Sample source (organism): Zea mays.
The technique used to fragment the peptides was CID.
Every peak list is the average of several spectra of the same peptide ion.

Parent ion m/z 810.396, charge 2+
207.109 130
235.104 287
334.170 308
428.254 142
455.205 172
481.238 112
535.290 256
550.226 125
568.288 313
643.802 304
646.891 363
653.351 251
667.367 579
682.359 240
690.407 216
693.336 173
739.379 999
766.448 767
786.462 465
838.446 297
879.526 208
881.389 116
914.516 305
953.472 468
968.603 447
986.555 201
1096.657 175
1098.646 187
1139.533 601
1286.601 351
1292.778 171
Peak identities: y(5) = 535.29, y(6) = 682.36, y(7) = 739.38, y(8) = 838.45, y(9) = 953.47, y(11) = 1139.53, y(12) = 1286.60, y(12)++ = 643.80, y(13)++ = 693.34, b(2) = 235.10, b(3) = 334.17, b(4) = 481.24, b(8) = 881.39, a(2) = 207.11
Match: AYVFGEDVGFGGVFR
Match confidence: 0.99
Runners-up: nothing close
Mods: none
Formula: C77H106N18O21
Calculated monoisotopic mass: 1618.7780 Da